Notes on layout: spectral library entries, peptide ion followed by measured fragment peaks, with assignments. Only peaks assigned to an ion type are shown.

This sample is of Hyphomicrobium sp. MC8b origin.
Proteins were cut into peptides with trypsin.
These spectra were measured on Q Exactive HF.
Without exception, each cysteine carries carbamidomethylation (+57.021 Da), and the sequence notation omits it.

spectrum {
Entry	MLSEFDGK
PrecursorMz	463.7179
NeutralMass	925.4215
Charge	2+
     Ion m/z    INTENSITY   annotation
       84.04            3 immonium E-H2O
       84.08           32 immonium K-NH3
       86.10           85 immonium L/I
      102.06            7   immonium E
      104.05           72   immonium M
      120.08           18   immonium F
      129.10           37       y1-H2O
      130.09            9       y1-NH3
      147.11           14           y1
      186.12           10       y2-H2O
      187.11            3       y2-NH3
      189.09           13 SE-CO internal
      201.12            4  LS internal
      204.13           55           y2
      217.08           23  SE internal
      217.14          100           a2
      245.13            7           b2
      301.15            4       y3-H2O
      319.16           25           y3
      466.23           19           y4
      682.30           21           y6
      795.38            5           y7
}
ID confidence: 0.99

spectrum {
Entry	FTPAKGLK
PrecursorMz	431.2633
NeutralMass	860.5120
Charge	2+
     Ion m/z    INTENSITY   annotation
       70.07           52   immonium P
       74.06           15   immonium T
       84.08           56 immonium K-NH3
       86.10           35 immonium L/I
      120.08           97   immonium F
      129.10          100       y1-H2O
      130.09           16       y1-NH3
      141.10           13 PA-CO internal
      147.11           19           y1
      169.10           10  PA internal
      200.14           11  AK internal
      221.13           63           a2
      249.12           12           b2
      297.19           14 PAK internal
      307.21           25         y6++
      317.22           28           y3
      354.21           11 PAKG internal
      445.31           20           y4
      467.30           10 PAKGL internal
      516.35           20           y5
      613.40           46           y6
}
ID confidence: 0.99

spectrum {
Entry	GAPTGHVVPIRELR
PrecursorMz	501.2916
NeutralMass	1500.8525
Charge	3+
     Ion m/z    INTENSITY   annotation
      110.07           56   immonium H
      129.07           18           b2
      167.09           17 GH-CO internal
      171.11           55 PT-CO internal
      175.12           59           y1
      181.10            9 PT-H2O internal
      195.09           58  GH internal
      199.11           14  PT internal
      288.20           91           y2
      296.14           36 TGH internal
      393.19           19 PTGH internal
      426.25            8       y11+++
      458.61            9       y12+++
      491.31           73         y8++
      559.84           27         y9++
      588.35           83        y10++
      638.88          100        y11++
      687.41           27        y12++
      981.63            9           y8
}
ID confidence: 0.99

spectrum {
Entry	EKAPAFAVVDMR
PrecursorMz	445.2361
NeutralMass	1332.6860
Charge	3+
     Ion m/z    INTENSITY   annotation
      120.08           52   immonium F
      141.10            5 AP-CO internal
      143.12           10 AV-CO internal
      158.09            7       y1-NH3
      169.10           12  AP internal
      171.11            5  AV internal
      175.12           23           y1
      240.13           12       b2-H2O
      289.13           10       y2-NH3
      306.16          100           y2
      311.17            7       b3-H2O
      316.17            7 PAF internal
      329.18            8           b3
      387.20            9 APAF internal
      421.19           15           y3
      479.26            6       b5-H2O
      520.25           22           y4
      619.33           13           y5
      626.33            7       b6-H2O
      690.36            7           y6
}
ID confidence: 0.99